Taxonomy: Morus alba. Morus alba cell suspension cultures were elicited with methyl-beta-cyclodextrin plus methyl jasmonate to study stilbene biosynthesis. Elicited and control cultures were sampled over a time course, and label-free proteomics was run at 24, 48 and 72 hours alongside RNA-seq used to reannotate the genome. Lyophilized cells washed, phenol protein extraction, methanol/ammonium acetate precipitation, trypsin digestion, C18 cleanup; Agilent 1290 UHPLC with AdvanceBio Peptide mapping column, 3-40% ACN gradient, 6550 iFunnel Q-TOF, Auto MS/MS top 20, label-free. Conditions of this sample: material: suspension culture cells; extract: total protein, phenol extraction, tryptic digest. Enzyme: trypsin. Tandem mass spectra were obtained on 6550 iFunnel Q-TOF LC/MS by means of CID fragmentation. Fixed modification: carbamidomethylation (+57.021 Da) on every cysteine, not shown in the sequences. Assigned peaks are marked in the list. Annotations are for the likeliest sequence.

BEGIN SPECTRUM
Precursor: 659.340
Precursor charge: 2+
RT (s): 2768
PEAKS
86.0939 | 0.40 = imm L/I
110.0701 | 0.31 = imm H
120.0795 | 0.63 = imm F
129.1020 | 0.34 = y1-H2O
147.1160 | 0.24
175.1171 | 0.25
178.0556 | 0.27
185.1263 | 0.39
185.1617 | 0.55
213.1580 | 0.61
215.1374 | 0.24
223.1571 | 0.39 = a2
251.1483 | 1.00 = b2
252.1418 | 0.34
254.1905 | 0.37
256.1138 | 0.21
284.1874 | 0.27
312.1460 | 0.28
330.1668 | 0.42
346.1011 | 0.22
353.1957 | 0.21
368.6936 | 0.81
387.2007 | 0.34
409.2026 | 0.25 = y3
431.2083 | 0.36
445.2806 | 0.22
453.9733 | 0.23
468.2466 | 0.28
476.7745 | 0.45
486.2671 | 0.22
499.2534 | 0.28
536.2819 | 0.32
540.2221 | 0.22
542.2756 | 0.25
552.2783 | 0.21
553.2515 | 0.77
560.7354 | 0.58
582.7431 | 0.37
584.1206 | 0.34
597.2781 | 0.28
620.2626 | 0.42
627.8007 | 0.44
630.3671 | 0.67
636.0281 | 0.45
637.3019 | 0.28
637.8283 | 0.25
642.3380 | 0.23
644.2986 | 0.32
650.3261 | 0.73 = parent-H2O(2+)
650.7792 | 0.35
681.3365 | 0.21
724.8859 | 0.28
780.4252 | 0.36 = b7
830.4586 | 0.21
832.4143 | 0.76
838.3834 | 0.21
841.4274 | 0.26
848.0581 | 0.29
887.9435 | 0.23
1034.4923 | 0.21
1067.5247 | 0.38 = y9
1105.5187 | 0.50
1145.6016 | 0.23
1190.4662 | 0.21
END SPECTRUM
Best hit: HLTSLEVEDFK
How sure: very likely
Also possible: n/a
Modifications: none; Calculated monoisotopic mass: 1316.6612 Da; Matched intensity: 21%; Bond coverage: 3 of 10; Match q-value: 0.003; Measured neutral mass: 1316.665 Da; Order not shown by the fragments: H1-L2, T3-V7, D9-K11